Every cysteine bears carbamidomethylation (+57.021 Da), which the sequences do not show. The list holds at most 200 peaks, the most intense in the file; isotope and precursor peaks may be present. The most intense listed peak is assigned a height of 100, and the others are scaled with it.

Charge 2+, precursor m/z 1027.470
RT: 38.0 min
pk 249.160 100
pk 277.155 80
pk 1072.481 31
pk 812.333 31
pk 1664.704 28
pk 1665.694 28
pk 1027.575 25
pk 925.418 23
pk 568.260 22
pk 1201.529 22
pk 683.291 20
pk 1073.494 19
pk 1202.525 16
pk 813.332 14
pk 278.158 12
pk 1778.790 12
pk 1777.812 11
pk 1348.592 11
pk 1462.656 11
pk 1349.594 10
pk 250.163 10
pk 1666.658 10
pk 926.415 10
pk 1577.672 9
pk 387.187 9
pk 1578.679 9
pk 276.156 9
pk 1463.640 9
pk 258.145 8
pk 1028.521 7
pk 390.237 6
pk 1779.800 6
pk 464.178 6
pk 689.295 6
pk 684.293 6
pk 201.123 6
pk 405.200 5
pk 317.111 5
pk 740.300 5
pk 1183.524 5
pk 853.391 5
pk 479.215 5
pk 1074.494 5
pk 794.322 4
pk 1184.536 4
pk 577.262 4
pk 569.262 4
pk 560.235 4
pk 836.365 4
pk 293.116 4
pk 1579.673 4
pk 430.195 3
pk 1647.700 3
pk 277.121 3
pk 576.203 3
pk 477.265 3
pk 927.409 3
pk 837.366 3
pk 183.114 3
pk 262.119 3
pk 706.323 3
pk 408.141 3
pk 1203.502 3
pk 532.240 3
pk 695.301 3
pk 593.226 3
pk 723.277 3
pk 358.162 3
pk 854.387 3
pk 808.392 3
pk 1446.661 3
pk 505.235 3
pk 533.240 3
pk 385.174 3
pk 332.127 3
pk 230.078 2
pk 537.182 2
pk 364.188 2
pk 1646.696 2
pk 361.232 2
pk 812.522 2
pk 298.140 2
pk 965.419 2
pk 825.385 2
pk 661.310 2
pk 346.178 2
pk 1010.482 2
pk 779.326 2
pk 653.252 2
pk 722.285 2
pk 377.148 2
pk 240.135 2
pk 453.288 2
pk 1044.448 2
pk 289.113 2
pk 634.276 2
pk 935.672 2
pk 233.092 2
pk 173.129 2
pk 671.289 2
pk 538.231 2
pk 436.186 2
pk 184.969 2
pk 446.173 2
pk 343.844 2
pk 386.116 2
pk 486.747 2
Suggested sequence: IYLSDNFEFIEDYEEK
Est. probability: 99%
Also possible: none close
Bond coverage: 13 of 15; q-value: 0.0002; Measured neutral mass: 2052.925 Da; Order not shown by the fragments: I1-Y2, E15-K16
Explained peaks: 276.156 y2 +EK, 405.200 y3 +E, 568.260 y4 +Y, 683.291 y5 +D, 812.333 y6 +E, 925.418 y7 +I, 1072.481 y8 +F, 1201.529 y9 +E, 1348.592 y10 +F, 1462.656 y11 +N, 1577.672 y12 +D, 1664.704 y13 +S, 1777.812 y14 +L, 277.155 b2 +IY, 390.237 b3 +L, 477.265 b4 +S, 1778.790 b14, 258.145 y2-18, 387.187 y3-18, 794.322 y6-18, 1183.524 y9-18, 1646.696 y13-18, 1647.700 y13-17, 965.419 b8-17, 249.160 a2, 173.129 int. LS-28, 183.114 int. LS-18, 201.123 int. LS, 230.078 int. DN, 262.119 int. NF, 277.121 int. FE, 293.116 int. YE, 317.111 int. SDN, 346.178 int. YLS-18, 358.162 int. IED, 364.188 int. YLS, 377.148 int. DNF, 408.141 int. EDY, 430.195 int. LSDN, 464.178 int. SDNF, 479.215 int. YLSD, 537.182 int. EDYE, 538.231 int. NFEF, 250.163 a2 M+1, 278.158 b2 M+1, 569.262 y4 M+1, 684.293 y5 M+1, 813.332 y6 M+1, 926.415 y7 M+1, 1073.494 y8 M+1, 1074.494 y8 M+2, 1184.536 y9-18 M+1, 1202.525 y9 M+1, 1349.594 y10 M+1, 1578.679 y12 M+1, 1579.673 y12 M+2, 1665.694 y13 M+1, 1779.800 b14 M+1

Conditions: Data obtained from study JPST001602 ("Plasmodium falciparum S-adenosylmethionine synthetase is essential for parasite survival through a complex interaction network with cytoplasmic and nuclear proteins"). The sample: organism: Plasmodium falciparum; strain: NF54; extract: streptavidin pull-down of biotinylated proteins; method: nanoLC-MS/MS Orbitrap Exploris 480 DDA positive mode. The proteins had been digested by trypsin. The data were collected using HCD fragmentation.